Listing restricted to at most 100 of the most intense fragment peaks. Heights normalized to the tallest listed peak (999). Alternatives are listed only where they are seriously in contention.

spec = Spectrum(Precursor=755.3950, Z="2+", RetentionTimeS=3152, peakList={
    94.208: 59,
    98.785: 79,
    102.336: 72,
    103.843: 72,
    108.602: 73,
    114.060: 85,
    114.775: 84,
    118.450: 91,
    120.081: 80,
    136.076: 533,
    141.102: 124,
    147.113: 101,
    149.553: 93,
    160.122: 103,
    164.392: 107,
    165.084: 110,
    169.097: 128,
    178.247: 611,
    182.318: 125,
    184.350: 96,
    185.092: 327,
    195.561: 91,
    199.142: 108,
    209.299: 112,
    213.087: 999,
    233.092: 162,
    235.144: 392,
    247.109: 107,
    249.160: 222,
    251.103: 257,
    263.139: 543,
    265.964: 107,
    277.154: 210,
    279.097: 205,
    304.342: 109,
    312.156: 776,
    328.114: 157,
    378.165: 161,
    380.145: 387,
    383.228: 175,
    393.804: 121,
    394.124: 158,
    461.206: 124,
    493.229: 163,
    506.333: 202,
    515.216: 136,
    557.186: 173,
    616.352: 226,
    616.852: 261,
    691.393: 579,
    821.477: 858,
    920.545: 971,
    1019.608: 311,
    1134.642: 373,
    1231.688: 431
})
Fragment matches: {"y1": 147.113, "y4": 506.333, "y7": 821.477, "y8": 920.545, "y9": 1019.608, "y10": 1134.642, "y11": 1231.688, "y11 2+": 616.352, "b2": 279.097, "a2": 251.103, "PDV internal": 312.156, "DPD internal": 328.114, "immonium F": 120.081, "immonium Y": 136.076, "y11 2+ M+1": 616.852}
Peptide matches:
1. YDPDVVSLDFLVK (prob. 99%)
Theoretical neutral mass: 1508.7763 Da
Bond coverage: 7 of 12
Observed mass: 1508.775 Da
Order not shown by the fragments: Y1-D2, S7-D9, F10-V12

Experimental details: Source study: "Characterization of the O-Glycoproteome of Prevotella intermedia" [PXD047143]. The sample material stems from Prevotella intermedia ATCC 25611 = DSM 20706. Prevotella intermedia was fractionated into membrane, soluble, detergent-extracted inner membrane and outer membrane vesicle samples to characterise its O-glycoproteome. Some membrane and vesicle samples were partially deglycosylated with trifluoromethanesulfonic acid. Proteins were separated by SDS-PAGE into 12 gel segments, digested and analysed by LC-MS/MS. Sample details: strain: ATCC 25611. Protein digestion was performed with trypsin. These spectra were measured on Orbitrap Fusion Lumos.